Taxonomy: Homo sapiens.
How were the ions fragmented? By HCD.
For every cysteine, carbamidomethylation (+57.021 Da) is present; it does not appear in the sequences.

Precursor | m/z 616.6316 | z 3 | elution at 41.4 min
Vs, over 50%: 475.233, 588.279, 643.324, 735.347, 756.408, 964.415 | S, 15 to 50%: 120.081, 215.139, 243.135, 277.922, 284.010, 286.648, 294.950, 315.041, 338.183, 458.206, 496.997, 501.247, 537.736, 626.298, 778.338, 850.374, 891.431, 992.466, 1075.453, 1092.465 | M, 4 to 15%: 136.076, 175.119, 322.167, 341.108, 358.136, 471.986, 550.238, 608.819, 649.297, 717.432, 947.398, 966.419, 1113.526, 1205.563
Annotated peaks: 175.119 -> y1 | 338.183 -> y2 | 501.247 -> y3 | 588.279 -> y4 | 735.347 -> y5 | 850.374 -> y6 | 964.415 -> y7 | 1205.563 -> y9 | 475.233 -> b4 | 286.648 -> b5^2 | 643.324 -> b6 | 322.167 -> b6^2 | 756.408 -> b7 | 947.398 -> y7-NH3 | 1075.453 -> y8-NH3 | 537.736 -> y8-H2O^2 | 458.206 -> b4-NH3 | 626.298 -> b6-NH3 | 358.136 -> int QND | 120.081 -> Imm-F | 136.076 -> Imm-Y
Match: KMTNPAIQNDFSYYR
Conf.: 0.99
Close rivals: -
PTMs: none | Explained intensity: 73% | Source protein: CYFIP-related Rac1 interactor B (CYRIB, Q9NUQ9) | Position in protein: 146-160 | Observed mass: 1846.873 Da